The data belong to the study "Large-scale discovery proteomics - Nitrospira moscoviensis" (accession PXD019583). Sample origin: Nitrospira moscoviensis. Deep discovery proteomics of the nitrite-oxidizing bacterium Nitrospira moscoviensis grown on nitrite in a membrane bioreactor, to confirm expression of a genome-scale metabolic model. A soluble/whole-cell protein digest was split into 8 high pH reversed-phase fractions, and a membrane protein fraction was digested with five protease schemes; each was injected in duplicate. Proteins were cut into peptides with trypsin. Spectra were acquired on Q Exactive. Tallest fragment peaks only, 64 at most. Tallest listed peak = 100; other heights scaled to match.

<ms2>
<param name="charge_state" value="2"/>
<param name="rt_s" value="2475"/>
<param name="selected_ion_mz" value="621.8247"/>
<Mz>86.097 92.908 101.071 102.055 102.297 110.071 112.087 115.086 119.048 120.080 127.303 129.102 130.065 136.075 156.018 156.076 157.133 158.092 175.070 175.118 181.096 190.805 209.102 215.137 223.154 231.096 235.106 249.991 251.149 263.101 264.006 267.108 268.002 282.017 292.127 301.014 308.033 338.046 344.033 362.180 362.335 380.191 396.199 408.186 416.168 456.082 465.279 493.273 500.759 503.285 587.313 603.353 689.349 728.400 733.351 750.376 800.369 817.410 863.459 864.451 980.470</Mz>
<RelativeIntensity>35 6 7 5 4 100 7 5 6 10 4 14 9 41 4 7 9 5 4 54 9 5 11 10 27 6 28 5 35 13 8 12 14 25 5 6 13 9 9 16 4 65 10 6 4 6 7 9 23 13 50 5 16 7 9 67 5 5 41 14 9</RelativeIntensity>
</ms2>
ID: LEHLYPSLDR
Confidence: 99%
Molecular formula: C56H87N15O17
Calculated mass: 1241.6404 Da
Intensity explained: 63%
Cleavages seen: 5 of 9
Protein match: NAD kinase (ppnK, A0A0K2GC27)
Protein positions: 102-111
Species: Nitrospira moscoviensis
Observed mass: 1241.635 Da
Peaks accounted for:
Imm-L/I: 86.097
Imm-E: 102.055
Imm-H: 110.071
Imm-R-NH3: 112.087
Imm-Y: 136.075
y1-NH3: 158.092
y1: 175.118
a2: 215.137
int. HL-CO: 223.154
int. HL: 251.149
int. EH: 267.108
b3-H2O: 362.180
b3: 380.191
a4: 465.279
b4: 493.273
y8 2+: 500.759
y5: 587.313
y6-NH3: 733.351
y6: 750.376
y7: 863.459